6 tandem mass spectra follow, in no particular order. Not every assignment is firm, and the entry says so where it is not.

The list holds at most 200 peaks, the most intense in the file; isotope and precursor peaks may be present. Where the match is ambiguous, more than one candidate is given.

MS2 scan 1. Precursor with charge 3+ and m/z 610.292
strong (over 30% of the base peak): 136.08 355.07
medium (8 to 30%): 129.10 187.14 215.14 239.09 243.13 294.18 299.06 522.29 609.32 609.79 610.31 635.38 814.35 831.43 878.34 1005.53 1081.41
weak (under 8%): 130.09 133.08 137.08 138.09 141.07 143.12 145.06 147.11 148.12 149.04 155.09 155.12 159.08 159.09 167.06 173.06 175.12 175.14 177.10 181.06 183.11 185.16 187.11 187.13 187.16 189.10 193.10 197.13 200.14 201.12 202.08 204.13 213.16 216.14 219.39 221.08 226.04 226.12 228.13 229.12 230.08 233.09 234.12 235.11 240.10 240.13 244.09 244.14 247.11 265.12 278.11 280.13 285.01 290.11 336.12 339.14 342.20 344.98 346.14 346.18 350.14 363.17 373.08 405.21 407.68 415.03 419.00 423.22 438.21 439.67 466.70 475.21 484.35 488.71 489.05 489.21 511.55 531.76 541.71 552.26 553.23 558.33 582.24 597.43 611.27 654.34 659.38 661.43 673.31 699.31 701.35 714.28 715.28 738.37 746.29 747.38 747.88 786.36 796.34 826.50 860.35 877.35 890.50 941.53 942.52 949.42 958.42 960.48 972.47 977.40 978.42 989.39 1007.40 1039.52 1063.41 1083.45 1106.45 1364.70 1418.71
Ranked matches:
* DGYESDKND(cam)IIVEFK [speculative]
* DGYESD(cam)KNDIIVEFK [speculative]
* DGYE(cam)SDKNDIIVEFK [speculative]
Same sequence; the site is what is uncertain.
Assignments (top candidate):
  129.10 y1-H2O
  130.09 y1-NH3
  136.08 immonium Y
  137.08 immonium Y isotope
  145.06 a2
  147.11 y1
  148.12 y1 isotope
  173.06 b2
  294.18 y2
  336.12 b3
  342.20 internal IVE
  350.14 internal GYE
  405.21 y3-H2O
  423.22 y3
  522.29 y4
  635.38 y5
  738.37 y12-H2O++
  747.38 y12++
  747.88 y12++ isotope
  1063.41 b9-H2O
  1081.41 b9
  1364.70 y11

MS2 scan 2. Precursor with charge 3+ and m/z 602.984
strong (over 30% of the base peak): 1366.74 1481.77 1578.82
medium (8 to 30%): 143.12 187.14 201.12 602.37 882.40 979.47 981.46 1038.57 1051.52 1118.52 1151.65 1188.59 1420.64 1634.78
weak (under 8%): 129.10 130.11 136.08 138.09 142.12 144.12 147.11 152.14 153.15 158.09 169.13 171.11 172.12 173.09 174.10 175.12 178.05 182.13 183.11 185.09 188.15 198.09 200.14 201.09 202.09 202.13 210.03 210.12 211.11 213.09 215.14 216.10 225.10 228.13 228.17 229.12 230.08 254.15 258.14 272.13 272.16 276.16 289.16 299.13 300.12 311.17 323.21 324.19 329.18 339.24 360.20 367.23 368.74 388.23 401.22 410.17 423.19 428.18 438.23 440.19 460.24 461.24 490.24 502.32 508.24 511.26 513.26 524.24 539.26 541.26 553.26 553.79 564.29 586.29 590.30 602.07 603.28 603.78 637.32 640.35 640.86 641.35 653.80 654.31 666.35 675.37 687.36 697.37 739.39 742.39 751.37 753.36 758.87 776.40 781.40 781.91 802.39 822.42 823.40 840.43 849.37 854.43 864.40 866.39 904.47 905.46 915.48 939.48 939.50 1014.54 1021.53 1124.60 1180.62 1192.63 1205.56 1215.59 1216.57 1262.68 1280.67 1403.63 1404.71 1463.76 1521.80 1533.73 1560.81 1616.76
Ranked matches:
* VEPDSQIVVPE(cam)RPER [speculative]
* VEPDSQIVVPERPE(cam)R [speculative]
Same sequence; the site is what is uncertain.
Assignments (top candidate):
  158.09 y1-NH3
  175.12 y1
  185.09 internal PD-CO
  198.09 internal SQ-H2O
  201.12 a2
  202.13 a2 isotope
  211.11 b2-H2O
  213.09 internal PD
  216.10 internal SQ
  229.12 b2
  300.12 internal PDS
  311.17 internal SQI-H2O
  329.18 internal SQI
  401.22 y3
  423.19 b4-H2O
  428.18 internal PDSQ
  461.24 y7-H2O++
  541.26 internal PDSQI
  751.37 b7-H2O
  781.40 y13-NH3++
  822.42 y6-H2O
  823.40 y6-NH3
  840.43 y6
  854.43 y14++
  939.50 y7
  1038.57 y8
  1151.65 y9
  1262.68 y10-NH3
  1366.74 y11
  1463.76 y12-H2O
  1481.77 y12
  1560.81 y13-H2O
  1578.82 y13

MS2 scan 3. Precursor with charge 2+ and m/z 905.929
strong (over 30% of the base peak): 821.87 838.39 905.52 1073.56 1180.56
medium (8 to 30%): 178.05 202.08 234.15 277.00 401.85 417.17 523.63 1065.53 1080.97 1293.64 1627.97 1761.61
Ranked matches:
* SNNTTIDQVE(cam)SM(ox)ALSK [speculative]
Assignments:
  202.08 b2
  234.15 y2
  417.17 b4
  838.39 y7
  1065.53 y9
  1180.56 y10
  1293.64 y11

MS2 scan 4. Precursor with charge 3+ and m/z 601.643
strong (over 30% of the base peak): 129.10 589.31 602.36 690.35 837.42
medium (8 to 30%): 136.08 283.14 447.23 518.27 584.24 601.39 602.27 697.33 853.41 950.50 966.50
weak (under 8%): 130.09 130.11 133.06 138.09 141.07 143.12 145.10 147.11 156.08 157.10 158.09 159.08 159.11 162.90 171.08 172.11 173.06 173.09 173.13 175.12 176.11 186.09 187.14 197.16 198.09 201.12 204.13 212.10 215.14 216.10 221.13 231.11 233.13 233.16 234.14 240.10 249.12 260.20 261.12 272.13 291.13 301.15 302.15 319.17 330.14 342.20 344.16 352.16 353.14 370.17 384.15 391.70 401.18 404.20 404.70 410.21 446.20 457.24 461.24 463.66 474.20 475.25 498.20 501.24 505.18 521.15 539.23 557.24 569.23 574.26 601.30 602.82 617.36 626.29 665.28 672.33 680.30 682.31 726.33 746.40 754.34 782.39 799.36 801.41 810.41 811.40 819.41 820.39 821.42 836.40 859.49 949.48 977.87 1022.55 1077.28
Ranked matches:
* GVKPND(cam)NALFTAAQGSR [tentative]
* GVK(cam)PNDNALFTAAQGSR [speculative]
Same sequence; the site is what is uncertain.
Assignments (top candidate):
  129.10 a2
  130.11 a2 isotope
  145.10 internal TA-CO
  157.10 b2
  158.09 y1-NH3
  173.09 internal TA
  175.12 y1
  186.09 internal NA
  212.10 internal PN
  221.13 internal FT-CO
  231.11 internal FT-H2O
  249.12 internal FT
  302.15 y3-NH3
  319.17 y3
  344.16 internal AQGS
  384.15 internal PND(cam)
  391.70 b7++
  410.21 y8-H2O++
  447.23 y4
  475.25 b9-NH3++
  498.20 internal PND(cam)N
  501.24 y5-NH3
  518.27 y5
  569.23 internal PND(cam)NA
  589.31 y6
  672.33 y7-H2O
  682.31 internal PND(cam)NAL
  690.35 y7
  782.39 b7
  819.41 y8-H2O
  820.39 y8-NH3
  836.40 b8-NH3
  837.42 y8
  853.41 b8
  949.48 b9-NH3
  950.50 y9
  966.50 b9

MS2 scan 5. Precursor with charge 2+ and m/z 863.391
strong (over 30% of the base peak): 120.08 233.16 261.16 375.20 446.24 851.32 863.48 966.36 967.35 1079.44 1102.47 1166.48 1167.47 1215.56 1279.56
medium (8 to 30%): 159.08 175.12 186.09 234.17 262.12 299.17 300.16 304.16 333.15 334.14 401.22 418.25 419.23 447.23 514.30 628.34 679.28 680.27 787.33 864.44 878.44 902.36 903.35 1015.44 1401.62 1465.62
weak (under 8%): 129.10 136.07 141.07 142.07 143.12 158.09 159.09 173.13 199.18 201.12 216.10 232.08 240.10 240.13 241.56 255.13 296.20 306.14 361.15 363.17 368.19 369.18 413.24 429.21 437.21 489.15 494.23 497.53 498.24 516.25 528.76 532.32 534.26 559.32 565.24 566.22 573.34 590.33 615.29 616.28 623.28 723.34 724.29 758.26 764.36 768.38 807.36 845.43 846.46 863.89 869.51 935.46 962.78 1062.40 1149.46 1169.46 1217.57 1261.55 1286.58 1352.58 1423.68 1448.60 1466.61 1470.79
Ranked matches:
* IFNAISLN(deam)GDNM(ox)NER as its M+1 isotope [tentative]
* IFN(deam)AISLN(deam)GDNM(ox)NER [speculative]
A deamidated peptide is hard to tell from a heavier isotope of the unmodified one.
Assignments (top candidate):
  120.08 immonium F
  158.09 y1-NH3
  175.12 y1
  233.16 a2
  234.17 a2 isotope
  261.16 b2
  299.17 internal NAI
  304.16 y2
  333.15 internal FNA
  375.20 b3
  418.25 a4
  446.24 b4
  559.32 b5
  565.24 y4
  628.34 b6-H2O
  679.28 y5
  787.33 y7-CH4SO
  851.32 y7
  902.36 y8-CH4SO
  966.36 y8
  967.35 y8 isotope
  1015.44 y9-CH4SO
  1062.40 y9-NH3
  1079.44 y9
  1102.47 y10-CH4SO
  1166.48 y10
  1215.56 y11-CH4SO
  1261.55 y11-H2O
  1279.56 y11

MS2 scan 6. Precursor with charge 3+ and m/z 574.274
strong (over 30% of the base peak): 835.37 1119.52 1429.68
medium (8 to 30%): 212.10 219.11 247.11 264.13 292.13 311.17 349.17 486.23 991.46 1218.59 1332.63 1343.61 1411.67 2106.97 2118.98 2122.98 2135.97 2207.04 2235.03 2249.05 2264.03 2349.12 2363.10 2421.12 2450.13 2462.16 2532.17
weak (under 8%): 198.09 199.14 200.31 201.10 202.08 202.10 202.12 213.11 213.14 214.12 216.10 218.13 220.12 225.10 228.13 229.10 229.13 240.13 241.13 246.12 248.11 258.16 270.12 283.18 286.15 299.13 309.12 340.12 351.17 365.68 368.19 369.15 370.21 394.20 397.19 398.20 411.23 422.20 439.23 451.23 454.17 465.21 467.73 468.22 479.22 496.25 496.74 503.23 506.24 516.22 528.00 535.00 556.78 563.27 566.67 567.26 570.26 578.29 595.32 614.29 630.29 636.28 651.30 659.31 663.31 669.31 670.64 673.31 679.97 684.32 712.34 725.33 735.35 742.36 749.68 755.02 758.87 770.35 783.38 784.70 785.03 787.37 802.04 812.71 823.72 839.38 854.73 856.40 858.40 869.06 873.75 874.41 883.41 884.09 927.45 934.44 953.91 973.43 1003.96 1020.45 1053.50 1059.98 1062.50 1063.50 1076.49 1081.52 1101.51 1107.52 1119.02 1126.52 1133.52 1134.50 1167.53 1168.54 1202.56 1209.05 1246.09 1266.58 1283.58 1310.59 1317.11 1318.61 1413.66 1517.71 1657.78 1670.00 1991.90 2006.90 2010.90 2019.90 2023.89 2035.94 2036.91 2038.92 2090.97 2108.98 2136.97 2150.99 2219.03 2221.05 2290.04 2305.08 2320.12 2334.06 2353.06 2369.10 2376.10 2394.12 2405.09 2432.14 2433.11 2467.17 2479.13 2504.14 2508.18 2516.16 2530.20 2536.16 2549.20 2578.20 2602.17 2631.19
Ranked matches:
* (cam)-FSPNVGAGVYWHSDK [good]
Matched intensity: 42%
Residues whose order the peaks leave open: Y10-W11, S13-K15
Assignments:
  212.10 internal PN
  213.11 internal PN isotope
  214.12 internal NV
  225.10 internal HS
  228.13 internal VGA
  264.13 a2
  292.13 b2
  299.13 internal SPN
  311.17 internal PNV
  340.12 internal HSD
  349.17 y3
  368.19 internal PNVG
  398.20 internal SPNV
  439.23 internal PNVGA
  467.73 y7++
  468.22 y4-H2O
  486.23 y4
  503.23 b4
  506.24 y14+++
  659.31 b6
  712.34 b7-H2O
  758.87 y14++
  770.35 b8-NH3
  787.37 b8
  835.37 y6
  934.44 y7
  991.46 y8
  1062.50 y9
  1101.51 y10-H2O
  1119.52 y10
  1218.59 y11
  1332.63 y12
  1411.67 y13-H2O
  1429.68 y13

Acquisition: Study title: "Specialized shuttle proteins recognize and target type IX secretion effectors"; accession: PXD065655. In terms of species, the sample is from Flavobacterium johnsoniae. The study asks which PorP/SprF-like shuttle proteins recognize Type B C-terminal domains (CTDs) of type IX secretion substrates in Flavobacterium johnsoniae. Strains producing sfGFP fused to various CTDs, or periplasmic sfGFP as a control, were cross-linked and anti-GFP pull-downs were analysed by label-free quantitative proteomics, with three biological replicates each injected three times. Protein digestion was performed with trypsin. Spectra were acquired on Q Exactive Plus. Fragments with a clear isotope pattern were recalculated as singly charged ions.